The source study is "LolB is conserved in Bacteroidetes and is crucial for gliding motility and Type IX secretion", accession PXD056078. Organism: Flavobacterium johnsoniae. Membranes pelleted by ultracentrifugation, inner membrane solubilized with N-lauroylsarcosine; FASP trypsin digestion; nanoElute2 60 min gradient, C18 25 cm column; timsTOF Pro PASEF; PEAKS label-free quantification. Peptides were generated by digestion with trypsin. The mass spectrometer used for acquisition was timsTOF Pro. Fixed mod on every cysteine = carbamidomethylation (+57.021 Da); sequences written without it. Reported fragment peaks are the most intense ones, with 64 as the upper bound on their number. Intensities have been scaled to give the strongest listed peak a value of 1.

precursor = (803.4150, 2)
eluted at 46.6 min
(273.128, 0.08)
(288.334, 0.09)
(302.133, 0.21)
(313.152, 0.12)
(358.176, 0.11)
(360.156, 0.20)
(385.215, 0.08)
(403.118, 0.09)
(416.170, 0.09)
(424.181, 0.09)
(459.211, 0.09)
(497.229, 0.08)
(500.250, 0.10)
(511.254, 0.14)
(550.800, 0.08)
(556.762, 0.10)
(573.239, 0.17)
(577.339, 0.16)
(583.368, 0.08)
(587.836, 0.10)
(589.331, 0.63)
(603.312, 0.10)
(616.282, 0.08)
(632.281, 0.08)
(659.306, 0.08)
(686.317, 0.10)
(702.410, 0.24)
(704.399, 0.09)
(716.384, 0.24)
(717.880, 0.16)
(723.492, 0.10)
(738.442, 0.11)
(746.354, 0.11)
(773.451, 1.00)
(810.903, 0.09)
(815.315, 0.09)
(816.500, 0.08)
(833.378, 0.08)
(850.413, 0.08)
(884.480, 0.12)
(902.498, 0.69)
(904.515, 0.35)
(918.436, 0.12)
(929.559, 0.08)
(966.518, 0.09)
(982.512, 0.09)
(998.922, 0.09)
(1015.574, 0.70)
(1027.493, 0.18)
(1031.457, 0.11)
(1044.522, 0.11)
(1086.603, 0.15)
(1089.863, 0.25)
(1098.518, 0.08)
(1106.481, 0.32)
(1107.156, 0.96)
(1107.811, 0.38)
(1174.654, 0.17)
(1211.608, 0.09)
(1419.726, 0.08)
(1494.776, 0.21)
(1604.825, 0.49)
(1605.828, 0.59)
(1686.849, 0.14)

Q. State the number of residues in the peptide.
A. The peptide has 15 residues.

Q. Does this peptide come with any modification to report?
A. No modification to report.

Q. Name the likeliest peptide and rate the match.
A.
* VSDMSAIEALNNLTK, probability 0.99

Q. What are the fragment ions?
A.
589.331	y5
702.410	y6
773.451	y7
902.498	y8
1015.574	y9
1086.603	y10
1419.726	y13
302.133	b3
833.378	b8
884.480	y8-H2O
573.239	b6-H2O
686.317	b7-H2O

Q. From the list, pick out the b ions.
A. b3 and b8.